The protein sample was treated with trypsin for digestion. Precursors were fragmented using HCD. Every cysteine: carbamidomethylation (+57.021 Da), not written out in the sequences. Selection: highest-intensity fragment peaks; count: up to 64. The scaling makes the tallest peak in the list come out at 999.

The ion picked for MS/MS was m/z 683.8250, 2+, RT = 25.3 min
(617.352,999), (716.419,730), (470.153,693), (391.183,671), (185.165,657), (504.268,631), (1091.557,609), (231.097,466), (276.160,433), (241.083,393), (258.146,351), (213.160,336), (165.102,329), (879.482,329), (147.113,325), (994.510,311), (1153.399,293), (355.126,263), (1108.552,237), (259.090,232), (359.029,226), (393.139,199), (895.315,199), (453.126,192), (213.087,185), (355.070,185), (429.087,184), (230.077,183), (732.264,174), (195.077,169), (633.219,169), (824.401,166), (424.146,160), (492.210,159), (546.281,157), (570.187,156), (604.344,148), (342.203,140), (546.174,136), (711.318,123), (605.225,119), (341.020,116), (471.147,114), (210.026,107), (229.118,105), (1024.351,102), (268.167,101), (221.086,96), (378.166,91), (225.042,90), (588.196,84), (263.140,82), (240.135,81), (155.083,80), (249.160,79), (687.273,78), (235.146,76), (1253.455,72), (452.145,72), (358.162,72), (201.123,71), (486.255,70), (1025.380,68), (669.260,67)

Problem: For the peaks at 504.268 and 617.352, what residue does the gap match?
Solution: With a residue mass of 113.084, leucine or isoleucine (L/I) matches the gap of 113.084.

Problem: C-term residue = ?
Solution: It is lysine (K).

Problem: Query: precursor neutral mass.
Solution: Using (m/z − 1.00728) × 2, the mass is 1365.635 Da.

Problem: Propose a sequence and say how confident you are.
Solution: EENDYVIIDEK (prob. 99%)

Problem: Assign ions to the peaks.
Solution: 147.113 y1 | 185.165 int(VI-CO) | 201.123 int(ID-CO) | 213.160 int(VI) | 229.118 int(ID) | 230.077 int(ND) | 231.097 a2 | 235.146 int(YV-CO) | 241.083 b2-H2O | 258.146 y2-H2O | 259.090 b2 | 263.140 int(YV) | 342.203 int(IID) | 355.126 b3-H2O | 358.162 int(IDE) | 378.166 int(DYV) | 391.183 y3 | 393.139 int(NDY) | 470.153 b4-H2O | 486.255 y4-H2O | 492.210 int(NDYV) | 504.268 y4 | 617.352 y5 | 633.219 b5-H2O | 716.419 y6 | 879.482 y7 | 994.510 y8 | 1108.552 y9

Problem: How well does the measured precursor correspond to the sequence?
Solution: The calculated m/z is 683.8223, so the error is +4.0 ppm.